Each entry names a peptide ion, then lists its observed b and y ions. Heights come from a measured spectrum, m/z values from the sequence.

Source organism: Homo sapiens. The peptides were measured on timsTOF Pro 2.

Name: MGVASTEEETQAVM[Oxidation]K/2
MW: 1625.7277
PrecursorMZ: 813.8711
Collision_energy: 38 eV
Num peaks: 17
288.138 42 b3
294.148 100 y2
359.175 53 b4
393.217 37 y3
446.207 11 b5
464.254 25 y4
592.312 35 y5
676.297 31 b7
693.360 19 y6
805.340 9 b8
822.403 21 y7
951.445 9 y8
1080.488 53 y9
1163.489 19 b11
1181.535 8 y10
1268.568 32 y11
1339.605 19 y12

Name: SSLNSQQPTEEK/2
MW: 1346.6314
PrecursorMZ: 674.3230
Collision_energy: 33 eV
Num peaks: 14
276.155 50 y2
288.155 60 b3
402.198 44 b4
405.198 43 y3
489.230 30 b5
506.246 29 y4
603.298 100 y5
617.289 10 b6
731.357 89 y6
745.348 9 b7
859.416 35 y7
946.448 46 y8
1060.491 8 y9
1173.575 27 y10

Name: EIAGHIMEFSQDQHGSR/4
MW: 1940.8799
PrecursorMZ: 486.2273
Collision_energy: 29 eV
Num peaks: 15
262.151 48 y2
319.172 43 y3
456.231 50 y4
457.707 95 y8++
531.242 100 y9++
584.290 71 y5
595.763 41 y10++
661.283 55 y11++
699.317 23 y6
717.825 96 y12++
827.375 48 y7
914.407 68 y8
1061.476 18 y9
1190.518 18 y10
1321.559 64 y11

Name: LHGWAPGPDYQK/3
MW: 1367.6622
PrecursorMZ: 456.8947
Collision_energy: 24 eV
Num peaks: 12
251.150 59 b2
308.172 26 b3
402.698 58 y7++
438.235 45 y3
494.251 17 b4
531.256 44 y9++
553.262 55 y4
565.288 47 b5
650.314 56 y5
707.336 100 y6
719.362 59 b7
804.389 13 y7

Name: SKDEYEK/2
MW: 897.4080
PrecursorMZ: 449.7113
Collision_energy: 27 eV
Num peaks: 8
276.155 26 y2
331.161 12 b3
439.219 88 y3
460.204 46 b4
568.261 63 y4
623.267 12 b5
683.288 100 y5
811.383 57 y6